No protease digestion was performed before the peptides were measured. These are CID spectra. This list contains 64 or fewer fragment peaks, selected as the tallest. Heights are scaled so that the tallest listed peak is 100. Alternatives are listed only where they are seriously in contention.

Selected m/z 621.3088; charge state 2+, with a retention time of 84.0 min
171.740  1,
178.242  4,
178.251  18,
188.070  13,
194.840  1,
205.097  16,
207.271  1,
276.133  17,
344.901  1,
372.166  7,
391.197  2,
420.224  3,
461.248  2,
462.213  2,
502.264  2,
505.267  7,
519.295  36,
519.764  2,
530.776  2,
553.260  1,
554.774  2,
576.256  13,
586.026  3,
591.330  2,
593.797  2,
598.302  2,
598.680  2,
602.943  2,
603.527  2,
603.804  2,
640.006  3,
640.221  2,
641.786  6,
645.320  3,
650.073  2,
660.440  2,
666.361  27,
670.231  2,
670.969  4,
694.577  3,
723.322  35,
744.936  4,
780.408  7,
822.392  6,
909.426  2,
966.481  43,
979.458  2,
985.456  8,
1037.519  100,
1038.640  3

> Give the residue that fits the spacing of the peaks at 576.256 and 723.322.
Gap: 147.066 | Match: phenylalanine (F) | Residue mass: 147.068

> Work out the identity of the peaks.
m/z 205.097: y1
m/z 276.133: y2
m/z 372.166: int. GGWA
m/z 391.197: int. QYV
m/z 420.224: b3
m/z 462.213: y3
m/z 502.264: b4-NH3
m/z 519.295: b4
m/z 576.256: y5
m/z 666.361: b5
m/z 723.322: y6
m/z 780.408: b7
m/z 822.392: y7
m/z 966.481: b8
m/z 985.456: y8
m/z 1037.519: b9

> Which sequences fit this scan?
  KQYVFGGWAW (prob. 0.99)

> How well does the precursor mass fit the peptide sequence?
Error in ppm: +0.1 (calculated m/z 621.3087).

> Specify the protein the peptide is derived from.
Flotillin-2 (FLOT2, Q14254), residues 25 to 34.

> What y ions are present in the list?
y1, y2, y3, y5, y6, y7 and y8.

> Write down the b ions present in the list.
b3, b4, b5, b7, b8 and b9.